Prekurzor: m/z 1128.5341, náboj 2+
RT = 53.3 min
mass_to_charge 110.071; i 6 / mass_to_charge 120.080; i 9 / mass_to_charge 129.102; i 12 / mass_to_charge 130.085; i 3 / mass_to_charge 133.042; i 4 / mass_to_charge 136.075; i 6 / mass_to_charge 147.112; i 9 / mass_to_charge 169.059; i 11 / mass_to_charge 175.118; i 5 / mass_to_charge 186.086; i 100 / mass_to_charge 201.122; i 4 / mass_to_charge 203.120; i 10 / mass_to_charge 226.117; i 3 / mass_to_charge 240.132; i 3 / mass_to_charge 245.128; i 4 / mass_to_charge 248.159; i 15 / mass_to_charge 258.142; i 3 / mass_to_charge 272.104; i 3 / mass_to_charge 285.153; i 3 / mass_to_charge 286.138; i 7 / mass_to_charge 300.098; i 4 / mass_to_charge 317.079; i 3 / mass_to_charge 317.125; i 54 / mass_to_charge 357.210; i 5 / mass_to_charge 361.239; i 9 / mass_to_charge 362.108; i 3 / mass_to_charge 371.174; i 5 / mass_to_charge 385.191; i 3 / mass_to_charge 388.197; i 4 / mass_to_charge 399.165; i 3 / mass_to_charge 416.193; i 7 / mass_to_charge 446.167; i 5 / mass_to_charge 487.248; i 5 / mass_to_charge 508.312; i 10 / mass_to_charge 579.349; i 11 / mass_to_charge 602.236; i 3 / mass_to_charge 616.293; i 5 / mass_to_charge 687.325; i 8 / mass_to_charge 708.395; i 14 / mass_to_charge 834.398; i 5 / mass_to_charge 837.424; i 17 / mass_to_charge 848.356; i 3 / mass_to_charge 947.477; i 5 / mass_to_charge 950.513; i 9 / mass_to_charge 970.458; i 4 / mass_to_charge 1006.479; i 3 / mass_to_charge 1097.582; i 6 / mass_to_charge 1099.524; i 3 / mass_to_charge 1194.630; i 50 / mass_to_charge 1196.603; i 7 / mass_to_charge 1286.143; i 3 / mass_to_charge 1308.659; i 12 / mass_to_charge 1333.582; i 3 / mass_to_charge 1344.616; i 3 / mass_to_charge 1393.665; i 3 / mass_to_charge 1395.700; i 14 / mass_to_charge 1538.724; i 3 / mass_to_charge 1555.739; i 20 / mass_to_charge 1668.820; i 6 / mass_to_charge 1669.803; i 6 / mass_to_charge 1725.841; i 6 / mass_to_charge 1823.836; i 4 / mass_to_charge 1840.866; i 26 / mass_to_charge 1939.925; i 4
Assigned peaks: 120.080 (imm(F)); 129.102 (y1-H2O); 130.085 (y1-NH3); 133.042 (imm(C(cam))); 147.112 (y1); 169.059 (b2-NH3); 186.086 (b2); 245.128 (int. PF); 248.159 (y2); 286.138 (int. N[+0.9840]GI); 300.098 (b3-NH3); 317.125 (b3); 361.239 (y3); 362.108 (int. C[+57.0215]SN); 388.197 (a4); 399.165 (b4-NH3); 416.193 (b4); 446.167 (int. N[+0.9840]GIC[+57.0215]); 487.248 (int. PFLE); 508.312 (y4); 579.349 (y5); 616.293 (int. PFLEE); 687.325 (int. PFLEEA); 708.395 (y6); 837.424 (y7); 950.513 (y8); 970.458 (y17++); 1097.582 (y9); 1194.630 (y10); 1308.659 (y11); 1395.700 (y12); 1538.724 (y13-NH3); 1555.739 (y13); 1668.820 (y14); 1725.841 (y15); 1823.836 (y16-NH3); 1840.866 (y16); 1939.925 (y17)
Candidates:
1) GQMVN[+0.9840]GIC[+57.0215]SNPFLEEAFLTK [highly likely]
Chemical formula: C99H154N24O32S2; Error: -2.9 ppm; Residues whose order the peaks leave open: G1-Q2

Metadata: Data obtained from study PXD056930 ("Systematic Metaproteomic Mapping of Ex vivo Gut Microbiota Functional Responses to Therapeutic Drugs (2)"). The sample: organism: human gut metagenome; material: feces (ex vivo cultured gut microbiota). Proteins were digested with trypsin. Fragmentation was carried out by HCD, with Orbitrap Exploris 480 as the instrument.